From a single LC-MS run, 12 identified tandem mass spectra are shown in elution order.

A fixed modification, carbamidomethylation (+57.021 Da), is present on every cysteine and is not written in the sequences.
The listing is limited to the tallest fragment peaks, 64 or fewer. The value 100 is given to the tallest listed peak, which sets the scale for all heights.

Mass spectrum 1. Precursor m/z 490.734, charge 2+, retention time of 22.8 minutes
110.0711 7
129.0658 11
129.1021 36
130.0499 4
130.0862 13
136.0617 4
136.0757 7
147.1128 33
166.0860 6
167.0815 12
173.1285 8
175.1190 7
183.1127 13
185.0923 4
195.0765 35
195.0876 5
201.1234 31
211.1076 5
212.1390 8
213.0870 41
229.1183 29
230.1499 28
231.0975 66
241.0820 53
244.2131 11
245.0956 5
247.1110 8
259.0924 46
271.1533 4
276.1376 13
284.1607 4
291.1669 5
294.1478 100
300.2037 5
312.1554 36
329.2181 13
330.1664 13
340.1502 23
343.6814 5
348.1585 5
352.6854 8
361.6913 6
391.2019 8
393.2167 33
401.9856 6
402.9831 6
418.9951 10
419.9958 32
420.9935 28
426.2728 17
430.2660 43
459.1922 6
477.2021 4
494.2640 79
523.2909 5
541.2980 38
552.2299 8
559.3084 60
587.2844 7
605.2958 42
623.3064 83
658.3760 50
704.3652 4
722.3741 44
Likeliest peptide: EEVETVM(+15.99)K
How sure: 99%
Elemental formula: C40H69N9O17S; Organism: Entamoeba histolytica
Peak identities:
147.1128 y1 +K
294.1478 y2 +M(+15.99)
393.2167 y3 +V
494.2640 y4 +T
623.3064 y5 +E
312.1554 y5²⁺
722.3741 y6 +V
361.6913 y6²⁺
259.0924 b2 +EE
129.1021 y1-H2O
130.0862 y1-NH3
230.1499 y2-CH4SO
276.1376 y2-H2O
329.2181 y3-CH4SO
430.2660 y4-CH4SO
559.3084 y5-CH4SO
605.2958 y5-H2O
658.3760 y6-CH4SO
704.3652 y6-H2O
352.6854 y6-H2O²⁺
241.0820 b2-H2O
340.1502 b3-H2O
231.0975 a2
330.1664 a3
173.1285 int TV-CO
183.1127 int TV-H2O
201.1234 int TV
211.1076 int EV-H2O
229.1183 int EV
247.1110 int VM(+15.99)
348.1585 int TVM(+15.99)
477.2021 int ETVM(+15.99)

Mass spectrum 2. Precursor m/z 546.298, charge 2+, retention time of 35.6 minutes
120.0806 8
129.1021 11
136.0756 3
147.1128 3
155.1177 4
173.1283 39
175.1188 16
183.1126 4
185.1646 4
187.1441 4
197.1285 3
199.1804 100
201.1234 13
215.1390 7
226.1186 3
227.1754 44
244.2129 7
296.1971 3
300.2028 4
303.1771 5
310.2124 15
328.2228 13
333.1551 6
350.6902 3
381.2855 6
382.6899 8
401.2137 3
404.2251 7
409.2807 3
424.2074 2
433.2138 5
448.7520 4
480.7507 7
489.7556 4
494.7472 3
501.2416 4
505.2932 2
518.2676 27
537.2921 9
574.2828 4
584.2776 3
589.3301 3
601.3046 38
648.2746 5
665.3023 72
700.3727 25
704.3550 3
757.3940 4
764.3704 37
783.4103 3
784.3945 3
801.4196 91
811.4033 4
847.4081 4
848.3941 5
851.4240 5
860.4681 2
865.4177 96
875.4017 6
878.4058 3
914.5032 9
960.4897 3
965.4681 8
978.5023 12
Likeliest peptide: LLTVM(+15.99)NTQR
How sure: 99%
Elemental formula: C45H82N14O15S; Organism: Entamoeba histolytica
Peak identities:
175.1188 y1 +R
303.1771 y2 +Q
404.2251 y3 +T
518.2676 y4 +N
665.3023 y5 +M(+15.99)
333.1551 y5²⁺
764.3704 y6 +V
382.6899 y6²⁺
865.4177 y7 +T
433.2138 y7²⁺
978.5023 y8 +L
489.7556 y8²⁺
227.1754 b2 +LL
328.2228 b3 +T
501.2416 y4-NH3
601.3046 y5-CH4SO
648.2746 y5-NH3
700.3727 y6-CH4SO
350.6902 y6-CH4SO²⁺
801.4196 y7-CH4SO
847.4081 y7-H2O
848.3941 y7-NH3
401.2137 y7-CH4SO²⁺
424.2074 y7-H2O²⁺
914.5032 y8-CH4SO
960.4897 y8-H2O
480.7507 y8-H2O²⁺
310.2124 b3-H2O
409.2807 b4-H2O
199.1804 a2
537.2921 precursor-H2O²⁺
173.1283 int TV-CO
183.1126 int TV-H2O
187.1441 int LT-CO
197.1285 int LT-H2O
201.1234 int TV
215.1390 int LT
Apparently also in the isolation window: KNFDVEVSR, charge 2, m/z 547.29; its peaks: y5 589.3301, y6 704.3550, y7 851.4240, y8 965.4681

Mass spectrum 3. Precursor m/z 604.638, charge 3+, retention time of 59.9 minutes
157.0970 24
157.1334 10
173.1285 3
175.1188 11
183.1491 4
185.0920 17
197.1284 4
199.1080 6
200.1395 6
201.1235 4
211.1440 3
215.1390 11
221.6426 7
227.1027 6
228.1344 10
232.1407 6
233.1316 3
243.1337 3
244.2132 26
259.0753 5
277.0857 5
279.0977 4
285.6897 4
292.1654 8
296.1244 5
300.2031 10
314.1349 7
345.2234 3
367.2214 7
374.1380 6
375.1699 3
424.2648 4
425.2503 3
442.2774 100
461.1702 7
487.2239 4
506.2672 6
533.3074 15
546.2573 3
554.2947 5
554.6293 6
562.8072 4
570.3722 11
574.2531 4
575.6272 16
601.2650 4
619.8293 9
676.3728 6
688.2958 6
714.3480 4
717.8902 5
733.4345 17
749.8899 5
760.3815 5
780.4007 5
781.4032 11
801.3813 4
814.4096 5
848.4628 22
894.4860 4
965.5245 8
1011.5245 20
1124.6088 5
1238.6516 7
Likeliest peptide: SPEM(+15.99)INLYDYKPIGR
How sure: 99%
Elemental formula: C81H126N20O25S; Organism: Entamoeba histolytica
Peak identities:
175.1188 y1 +R
232.1407 y2 +G
345.2234 y3 +I
442.2774 y4 +P
221.6426 y4²⁺
570.3722 y5 +K
285.6897 y5²⁺
733.4345 y6 +Y
367.2214 y6²⁺
848.4628 y7 +D
1011.5245 y8 +Y
506.2672 y8²⁺
1124.6088 y9 +L
562.8072 y9²⁺
1238.6516 y10 +N
619.8293 y10²⁺
676.3728 y11²⁺ +I
749.8899 y12²⁺ +M(+15.99)
814.4096 y13²⁺ +E
575.6272 y14³⁺ +P
185.0920 b2 +SP
314.1349 b3 +E
461.1702 b4 +M(+15.99)
574.2531 b5 +I
688.2958 b6 +N
801.3813 b7 +L
424.2648 y4-H2O
425.2503 y4-NH3
554.2947 y9-NH3²⁺
717.8902 y12-CH4SO²⁺
296.1244 b3-H2O
157.0970 a2
546.2573 a5
183.1491 int PI-CO
199.1080 int PE-CO
200.1395 int IN-CO
211.1440 int PI
227.1027 int PE
228.1344 int IN
259.0753 int EM(+15.99)-H2O
277.0857 int EM(+15.99)
279.0977 int YD
292.1654 int YK
374.1380 int PEM(+15.99)
375.1699 int M(+15.99)IN
487.2239 int PEM(+15.99)I
601.2650 int PEM(+15.99)IN
714.3480 int PEM(+15.99)INL

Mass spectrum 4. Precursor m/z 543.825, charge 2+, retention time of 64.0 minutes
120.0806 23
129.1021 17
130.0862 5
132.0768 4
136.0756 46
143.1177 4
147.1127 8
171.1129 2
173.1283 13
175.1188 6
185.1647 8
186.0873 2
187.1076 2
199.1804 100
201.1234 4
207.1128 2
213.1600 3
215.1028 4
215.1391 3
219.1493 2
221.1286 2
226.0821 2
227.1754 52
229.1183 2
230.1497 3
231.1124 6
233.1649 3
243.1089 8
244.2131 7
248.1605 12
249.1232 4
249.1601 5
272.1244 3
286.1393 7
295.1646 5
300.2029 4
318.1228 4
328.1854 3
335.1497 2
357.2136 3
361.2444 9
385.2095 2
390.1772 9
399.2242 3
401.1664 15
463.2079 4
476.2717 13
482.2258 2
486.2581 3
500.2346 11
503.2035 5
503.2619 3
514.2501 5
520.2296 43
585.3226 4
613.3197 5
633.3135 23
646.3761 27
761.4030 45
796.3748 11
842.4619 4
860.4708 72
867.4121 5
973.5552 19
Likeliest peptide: ILVDGIDITK
How sure: 99%
Elemental formula: C49H87N11O16
Peak identities:
147.1127 y1 +K
248.1605 y2 +T
361.2444 y3 +I
476.2717 y4 +D
646.3761 y6 +GI
761.4030 y7 +D
860.4708 y8 +V
973.5552 y9 +L
227.1754 b2 +IL
129.1021 y1-H2O
130.0862 y1-NH3
230.1497 y2-H2O
842.4619 y8-H2O
199.1804 a2
143.1177 int GI-CO
171.1129 int GI
185.1647 int LV-CO
187.1076 int VD-CO
201.1234 int ID-CO
213.1600 int LV
215.1028 int VD
215.1391 int IT
229.1183 int ID
272.1244 int VDG
286.1393 int DGI
328.1854 int LVD
385.2095 int LVDG
399.2242 int GIDI
401.1664 int DGID
Apparently also in the isolation window: NQFISTAAYLGQCR, charge 3, m/z 543.60; its peaks: y1 175.1188, b2 243.1089, y2 335.1497, b3 390.1772, y3 463.2079, b4 503.2619, y4 520.2296, y5 633.3135, y6 796.3748, y7 867.4121

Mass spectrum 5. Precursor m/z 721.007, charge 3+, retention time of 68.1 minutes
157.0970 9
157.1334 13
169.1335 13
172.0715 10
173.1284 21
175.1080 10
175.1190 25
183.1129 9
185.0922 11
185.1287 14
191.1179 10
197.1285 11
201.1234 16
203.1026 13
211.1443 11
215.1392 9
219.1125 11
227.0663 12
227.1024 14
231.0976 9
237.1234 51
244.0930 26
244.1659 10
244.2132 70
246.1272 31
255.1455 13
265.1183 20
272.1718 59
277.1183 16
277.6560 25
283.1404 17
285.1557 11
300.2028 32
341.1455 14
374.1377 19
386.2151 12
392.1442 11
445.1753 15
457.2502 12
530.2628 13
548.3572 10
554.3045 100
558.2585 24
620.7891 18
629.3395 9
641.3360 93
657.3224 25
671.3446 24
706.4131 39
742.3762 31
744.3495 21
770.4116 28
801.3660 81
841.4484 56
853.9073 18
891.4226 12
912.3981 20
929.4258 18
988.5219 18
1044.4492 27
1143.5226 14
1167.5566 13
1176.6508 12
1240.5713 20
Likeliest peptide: VPEM(+15.99)ALLAFEDQCSPANPR
How sure: 99%
Elemental formula: C92H145N25O31S2
Peak identities:
175.1190 y1 +R
272.1718 y2 +P
386.2151 y3 +N
457.2502 y4 +A
554.3045 y5 +P
277.6560 y5²⁺
641.3360 y6 +S
801.3660 y7 +C
929.4258 y8 +Q
1044.4492 y9 +D
197.1285 b2 +VP
657.3224 b6
770.4116 b7 +L
841.4484 b8 +A
988.5219 b9 +F
255.1455 y2-NH3
912.3981 y8-NH3
706.4131 b7-CH4SO
169.1335 a2
157.0970 int SP-CO
157.1334 int AL-CO
185.0922 int SP
185.1287 int AL
191.1179 int AF-CO
219.1125 int AF
227.1024 int PE
244.0930 int DQ
277.1183 int FE
283.1404 int PAN
374.1377 int PEM(+15.99)
392.1442 int FED
445.1753 int PEM(+15.99)A
558.2585 int PEM(+15.99)AL
671.3446 int PEM(+15.99)ALL

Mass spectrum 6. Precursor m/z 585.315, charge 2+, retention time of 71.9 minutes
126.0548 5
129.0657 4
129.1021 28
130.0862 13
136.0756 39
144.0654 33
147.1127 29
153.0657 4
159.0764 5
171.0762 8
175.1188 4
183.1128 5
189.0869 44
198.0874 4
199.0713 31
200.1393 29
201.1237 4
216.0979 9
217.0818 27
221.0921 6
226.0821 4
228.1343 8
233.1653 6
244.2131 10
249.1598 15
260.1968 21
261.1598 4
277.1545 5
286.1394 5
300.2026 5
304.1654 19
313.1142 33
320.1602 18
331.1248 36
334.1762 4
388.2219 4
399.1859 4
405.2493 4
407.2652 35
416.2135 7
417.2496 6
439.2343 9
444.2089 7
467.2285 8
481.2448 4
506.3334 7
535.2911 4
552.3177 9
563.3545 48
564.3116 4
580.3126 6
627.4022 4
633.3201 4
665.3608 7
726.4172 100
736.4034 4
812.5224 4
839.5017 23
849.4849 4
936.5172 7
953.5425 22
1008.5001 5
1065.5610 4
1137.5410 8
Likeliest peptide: DTNIYGVFLK
How sure: 99%
Elemental formula: C55H84N12O16; Organism: Entamoeba histolytica
Peak identities:
147.1127 y1 +K
260.1968 y2 +L
407.2652 y3 +F
506.3334 y4 +V
563.3545 y5 +G
726.4172 y6 +Y
839.5017 y7 +I
953.5425 y8 +N
217.0818 b2 +DT
331.1248 b3 +N
444.2089 b4 +I
129.1021 y1-H2O
130.0862 y1-NH3
936.5172 y8-NH3
199.0713 b2-H2O
313.1142 b3-H2O
189.0869 a2
416.2135 a4
198.0874 int TN-H2O
200.1393 int NI-CO
216.0979 int TN
221.0921 int YG
228.1343 int NI
233.1653 int FL-CO
261.1598 int FL
304.1654 int GVF
320.1602 int YGV
334.1762 int IYG
417.2496 int GVFL
467.2285 int YGVF
136.0756 imm Y
Apparently also in the isolation window: YLITKEDDLTEIFR, charge 3, m/z 585.98; its peaks: y1 175.1188, b2 277.1545, y4 564.3116, y5 665.3608, y8 1008.5001, y9 1137.5410

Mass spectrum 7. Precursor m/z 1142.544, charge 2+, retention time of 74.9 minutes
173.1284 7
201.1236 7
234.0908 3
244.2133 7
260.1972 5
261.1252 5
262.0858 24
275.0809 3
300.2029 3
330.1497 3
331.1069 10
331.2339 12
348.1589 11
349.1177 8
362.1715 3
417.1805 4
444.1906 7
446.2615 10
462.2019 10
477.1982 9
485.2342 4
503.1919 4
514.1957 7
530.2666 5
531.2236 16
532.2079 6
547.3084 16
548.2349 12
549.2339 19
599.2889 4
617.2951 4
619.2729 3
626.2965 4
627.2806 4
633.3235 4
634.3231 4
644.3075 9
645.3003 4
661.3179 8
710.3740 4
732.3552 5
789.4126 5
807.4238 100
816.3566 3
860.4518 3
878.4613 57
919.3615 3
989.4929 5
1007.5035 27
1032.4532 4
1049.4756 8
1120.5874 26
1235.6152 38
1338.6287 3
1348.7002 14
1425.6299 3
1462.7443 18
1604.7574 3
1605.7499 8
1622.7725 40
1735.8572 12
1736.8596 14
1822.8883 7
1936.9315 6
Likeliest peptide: SLM(+15.99)NSICNLDLEAPYTDALK
How sure: 99%
Elemental formula: C97H158N24O35S2; Organism: Entamoeba histolytica
Peak identities:
260.1972 y2 +LK
331.2339 y3 +A
446.2615 y4 +D
547.3084 y5 +T
710.3740 y6 +Y
807.4238 y7 +P
878.4613 y8 +A
1007.5035 y9 +E
1120.5874 y10 +L
1235.6152 y11 +D
1348.7002 y12 +L
1462.7443 y13 +N
1622.7725 y14 +C
1735.8572 y15 +I
1822.8883 y16 +S
1936.9315 y17 +N
201.1236 b2 +SL
348.1589 b3 +M(+15.99)
462.2019 b4 +N
549.2339 b5 +S
1049.4756 b9
789.4126 y7-H2O
860.4518 y8-H2O
989.4929 y9-H2O
1604.7574 y14-H2O
1605.7499 y14-NH3
330.1497 b3-H2O
444.1906 b4-H2O
485.2342 b5-CH4SO
531.2236 b5-H2O
532.2079 b5-NH3
644.3075 b6-H2O
919.3615 b8-NH3
1032.4532 b9-NH3
173.1284 a2
234.0908 int M(+15.99)N-CO
261.1252 int LM(+15.99)
262.0858 int M(+15.99)N
275.0809 int CN
331.1069 int M(+15.99)NS-H2O
349.1177 int M(+15.99)NS
362.1715 int PYT
477.1982 int PYTD
503.1919 int CNLD
548.2349 int PYTDA
661.3179 int PYTDAL
1736.8596 y15 iso1

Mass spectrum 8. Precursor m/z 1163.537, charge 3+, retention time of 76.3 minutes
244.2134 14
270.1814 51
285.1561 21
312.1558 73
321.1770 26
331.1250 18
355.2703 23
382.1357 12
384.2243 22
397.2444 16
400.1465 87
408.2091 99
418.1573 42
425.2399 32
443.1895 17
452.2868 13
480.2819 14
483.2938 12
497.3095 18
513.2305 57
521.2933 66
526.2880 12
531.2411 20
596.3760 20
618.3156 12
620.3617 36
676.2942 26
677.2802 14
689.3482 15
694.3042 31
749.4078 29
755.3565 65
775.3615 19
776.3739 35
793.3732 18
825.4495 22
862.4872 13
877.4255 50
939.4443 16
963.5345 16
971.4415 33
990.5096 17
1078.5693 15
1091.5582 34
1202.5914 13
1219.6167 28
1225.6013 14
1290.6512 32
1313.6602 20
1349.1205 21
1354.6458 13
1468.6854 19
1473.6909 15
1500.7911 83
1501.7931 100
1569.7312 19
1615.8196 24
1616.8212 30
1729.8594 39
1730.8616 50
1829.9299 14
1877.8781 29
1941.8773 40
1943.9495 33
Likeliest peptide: DTNSIYVPDVITNDPQM(+15.99)TNEM(+15.99)DTLEVISSSK
How sure: 99%
Elemental formula: C145H234N36O59S2; Organism: Entamoeba histolytica
Peak identities:
321.1770 y3 +SSK
408.2091 y4 +S
521.2933 y5 +I
620.3617 y6 +V
749.4078 y7 +E
862.4872 y8 +L
963.5345 y9 +T
1078.5693 y10 +D
1225.6013 y11 +M(+15.99)
1354.6458 y12 +E
1468.6854 y13 +N
1569.7312 y14 +T
1941.8773 y17 +PQM(+15.99)
971.4415 y17²⁺
331.1250 b3 +DTN
418.1573 b4 +S
531.2411 b5 +I
694.3042 b6 +Y
793.3732 b7 +V
1290.6512 y12-CH4SO
1877.8781 y17-CH4SO
939.4443 y17-CH4SO²⁺
400.1465 b4-H2O
513.2305 b5-H2O
676.2942 b6-H2O
677.2802 b6-NH3
775.3615 b7-H2O
312.1558 int VPD
425.2399 int PDVI
526.2880 int PDVIT

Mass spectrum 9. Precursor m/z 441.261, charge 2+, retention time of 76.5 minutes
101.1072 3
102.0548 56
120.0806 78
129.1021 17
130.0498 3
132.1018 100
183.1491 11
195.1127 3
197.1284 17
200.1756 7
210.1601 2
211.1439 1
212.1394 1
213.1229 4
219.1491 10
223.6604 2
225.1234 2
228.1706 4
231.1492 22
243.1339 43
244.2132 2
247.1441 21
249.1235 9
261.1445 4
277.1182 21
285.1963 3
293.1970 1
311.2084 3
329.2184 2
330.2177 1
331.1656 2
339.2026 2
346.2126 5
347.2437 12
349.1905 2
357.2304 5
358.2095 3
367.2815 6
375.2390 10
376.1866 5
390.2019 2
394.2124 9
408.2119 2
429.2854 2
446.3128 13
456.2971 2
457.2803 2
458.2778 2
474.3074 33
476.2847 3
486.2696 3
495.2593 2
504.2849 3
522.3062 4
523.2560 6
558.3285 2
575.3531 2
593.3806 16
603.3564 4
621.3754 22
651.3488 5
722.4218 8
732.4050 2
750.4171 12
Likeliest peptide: KVFVFEL
How sure: 98%
Elemental formula: C45H68N8O10; Organism: Entamoeba histolytica
Peak identities:
132.1018 y1 +L
261.1445 y2 +E
408.2119 y3 +F
228.1706 b2 +KV
375.2390 b3 +F
474.3074 b4 +V
621.3754 b5 +F
750.4171 b6 +E
243.1339 y2-H2O
390.2019 y3-H2O
210.1601 b2-H2O
211.1439 b2-NH3
357.2304 b3-H2O
358.2095 b3-NH3
456.2971 b4-H2O
457.2803 b4-NH3
732.4050 b6-H2O
101.1072 a1
200.1756 a2
347.2437 a3
446.3128 a4
593.3806 a5
722.4218 a6
219.1491 int VF-CO
247.1441 int VF
249.1235 int FE-CO
277.1182 int FE
346.2126 int VFV
376.1866 int VFE
394.2124 int FVF
523.2560 int FVFE
102.0548 imm E
120.0806 imm F

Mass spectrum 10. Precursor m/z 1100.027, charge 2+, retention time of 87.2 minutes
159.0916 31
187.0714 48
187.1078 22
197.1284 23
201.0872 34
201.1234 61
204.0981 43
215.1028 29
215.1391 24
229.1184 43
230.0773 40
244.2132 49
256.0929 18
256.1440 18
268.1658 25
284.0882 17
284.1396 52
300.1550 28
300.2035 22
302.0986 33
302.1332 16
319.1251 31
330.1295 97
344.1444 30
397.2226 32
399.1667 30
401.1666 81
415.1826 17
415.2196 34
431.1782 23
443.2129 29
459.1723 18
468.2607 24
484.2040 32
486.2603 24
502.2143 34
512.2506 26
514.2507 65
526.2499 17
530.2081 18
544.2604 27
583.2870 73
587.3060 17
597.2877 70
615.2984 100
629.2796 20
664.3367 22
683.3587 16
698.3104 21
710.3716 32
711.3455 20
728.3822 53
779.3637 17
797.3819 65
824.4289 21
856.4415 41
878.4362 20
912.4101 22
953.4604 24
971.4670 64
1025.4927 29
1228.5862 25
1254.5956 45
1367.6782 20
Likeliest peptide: LTAEEALQDPWLADVDIDNA
How sure: 99%
Elemental formula: C96H147N23O36; Organism: Entamoeba histolytica
Peak identities:
204.0981 y2 +NA
319.1251 y3 +D
1228.5862 y11
215.1391 b2 +LT
415.2196 b4 +AE
544.2604 b5 +E
615.2984 b6 +A
728.3822 b7 +L
856.4415 b8 +Q
971.4670 b9 +D
1254.5956 b11 +PW
1367.6782 b12 +L
187.0714 y2-NH3
302.0986 y3-NH3
415.1826 y4-NH3
530.2081 y5-NH3
629.2796 y6-NH3
197.1284 b2-H2O
268.1658 b3-H2O
526.2499 b5-H2O
597.2877 b6-H2O
710.3716 b7-H2O
953.4604 b9-H2O
587.3060 a6
300.1550 int LAD
302.1332 int TAE
330.1295 int AEE
344.1444 int DID
397.2226 int PWL
399.1667 int DPW
401.1666 int AEEA
431.1782 int TAEE
443.2129 int EEAL
468.2607 int PWLA
512.2506 int DPWL
583.2870 int PWLAD
159.0916 imm W

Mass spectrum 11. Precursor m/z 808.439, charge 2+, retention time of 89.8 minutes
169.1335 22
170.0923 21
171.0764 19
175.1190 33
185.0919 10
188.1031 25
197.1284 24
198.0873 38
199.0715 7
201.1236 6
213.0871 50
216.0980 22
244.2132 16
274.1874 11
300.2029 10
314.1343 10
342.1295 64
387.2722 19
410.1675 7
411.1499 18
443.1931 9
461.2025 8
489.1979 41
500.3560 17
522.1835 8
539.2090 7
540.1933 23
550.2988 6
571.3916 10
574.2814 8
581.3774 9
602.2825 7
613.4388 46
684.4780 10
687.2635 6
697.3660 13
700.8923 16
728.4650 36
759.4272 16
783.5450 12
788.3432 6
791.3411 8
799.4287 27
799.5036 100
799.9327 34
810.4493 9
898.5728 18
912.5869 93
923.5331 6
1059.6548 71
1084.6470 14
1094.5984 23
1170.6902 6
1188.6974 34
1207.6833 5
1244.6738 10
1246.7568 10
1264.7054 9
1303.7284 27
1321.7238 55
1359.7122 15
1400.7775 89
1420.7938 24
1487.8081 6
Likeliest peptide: QSPDEFIADILLVR
How sure: 99%
Elemental formula: C73H118N18O23; Organism: Entamoeba histolytica
Peak identities:
175.1190 y1 +R
274.1874 y2 +V
387.2722 y3 +L
500.3560 y4 +L
613.4388 y5 +I
728.4650 y6 +D
799.5036 y7 +A
912.5869 y8 +I
1059.6548 y9 +F
1188.6974 y10 +E
1303.7284 y11 +D
1400.7775 y12 +P
700.8923 y12²⁺
1487.8081 y13 +S
216.0980 b2 +QS
1170.6902 y10-H2O
198.0873 b2-H2O
199.0715 b2-NH3
410.1675 b4-H2O
411.1499 b4-NH3
539.2090 b5-H2O
540.1933 b5-NH3
687.2635 b6-NH3
188.1031 a2
799.4287 precursor-H2O²⁺
185.0919 int SP
213.0871 int PD
342.1295 int PDE
489.1979 int PDEF
602.2825 int PDEFI
799.9327 precursor-H2O²⁺ iso1

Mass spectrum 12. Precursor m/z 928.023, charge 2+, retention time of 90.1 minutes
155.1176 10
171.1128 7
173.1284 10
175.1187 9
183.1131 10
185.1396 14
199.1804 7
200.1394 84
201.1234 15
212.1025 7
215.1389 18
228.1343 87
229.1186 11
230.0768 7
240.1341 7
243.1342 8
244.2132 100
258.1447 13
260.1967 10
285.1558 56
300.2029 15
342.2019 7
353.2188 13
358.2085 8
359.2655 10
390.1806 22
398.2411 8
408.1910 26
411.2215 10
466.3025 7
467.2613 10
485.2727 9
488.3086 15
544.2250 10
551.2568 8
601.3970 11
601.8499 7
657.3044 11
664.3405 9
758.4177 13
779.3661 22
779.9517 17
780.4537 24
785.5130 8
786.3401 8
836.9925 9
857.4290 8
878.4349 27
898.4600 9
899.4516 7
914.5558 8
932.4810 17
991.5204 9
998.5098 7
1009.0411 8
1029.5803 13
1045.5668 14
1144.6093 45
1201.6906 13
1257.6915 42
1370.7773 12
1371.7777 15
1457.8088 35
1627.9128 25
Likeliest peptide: NIGLSLLDDEALLEVIK
How sure: 99%
Elemental formula: C83H143N19O28; Organism: Entamoeba histolytica
Peak identities:
260.1967 y2 +IK
359.2655 y3 +V
488.3086 y4 +E
601.3970 y5 +L
785.5130 y7 +AL
914.5558 y8 +E
1029.5803 y9 +D
1144.6093 y10 +D
1257.6915 y11 +L
1370.7773 y12 +L
1457.8088 y13 +S
1627.9128 y15 +GL
228.1343 b2 +NI
285.1558 b3 +G
398.2411 b4 +L
485.2727 b5 +S
467.2613 b5-H2O
200.1394 a2
171.1128 int IG
173.1284 int LS-CO
183.1131 int LS-H2O
201.1234 int LS
215.1389 int LE-CO
229.1186 int LD
240.1341 int GLS-H2O
243.1342 int LE
258.1447 int GLS
342.2019 int LLD
1371.7777 y12 iso1

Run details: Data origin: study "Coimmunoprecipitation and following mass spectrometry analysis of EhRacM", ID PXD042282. Sample origin: Entamoeba histolytica HM-1:IMSS. The sample: strain: HM-1:IMSS; material: trophozoites; genotype: empty vector (pEhEx-HA mock); treatment: DSP crosslinking; medium: BIS medium; extract: anti-HA co-immunoprecipitation eluate. Protein cleavage by trypsin. Note that the instrument was Orbitrap Fusion Lumos.